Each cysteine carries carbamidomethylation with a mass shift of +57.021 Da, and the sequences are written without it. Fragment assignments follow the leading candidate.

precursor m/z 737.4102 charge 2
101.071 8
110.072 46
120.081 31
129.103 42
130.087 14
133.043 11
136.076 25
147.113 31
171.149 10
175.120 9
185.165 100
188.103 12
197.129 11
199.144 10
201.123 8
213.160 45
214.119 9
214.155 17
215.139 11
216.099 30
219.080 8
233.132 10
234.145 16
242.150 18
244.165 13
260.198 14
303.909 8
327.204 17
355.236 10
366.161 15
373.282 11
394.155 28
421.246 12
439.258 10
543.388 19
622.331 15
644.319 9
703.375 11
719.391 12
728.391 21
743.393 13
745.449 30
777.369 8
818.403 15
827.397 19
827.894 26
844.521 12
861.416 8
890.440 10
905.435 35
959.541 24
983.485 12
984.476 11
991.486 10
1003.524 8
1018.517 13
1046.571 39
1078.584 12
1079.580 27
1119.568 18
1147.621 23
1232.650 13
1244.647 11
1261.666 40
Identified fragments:
y1 +K	147.113
y2 +L	260.198
y3 +L	373.282
y5 +GI	543.388
y7 +SD	745.449
y8 +V	844.521
y9 +D	959.541
y10 +S	1046.571
y11 +T	1147.621
y12 +N	1261.666
b2 +IV	213.160
b3 +N	327.204
y1-H2O	129.103
y1-NH3	130.087
y12-NH3	1244.647
y12-H2O 2+	622.331
a2	185.165
Best hit: IVNTSDVSDGILLK (0.99)
Theoretical neutral mass: 1472.8086 Da
Precursor mass error: -1.9 ppm
Explained intensity: 41%
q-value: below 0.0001
Stretches of unproven order: I1-V2, S8-D9, G10-I11

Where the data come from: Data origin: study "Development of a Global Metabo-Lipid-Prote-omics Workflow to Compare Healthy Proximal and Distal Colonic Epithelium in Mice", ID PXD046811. The sample material stems from Mus musculus. Sample conditions: genotype: wild type; health: healthy. Proteins were cut into peptides with trypsin. Run on Q Exactive HF-X, fragmented with HCD.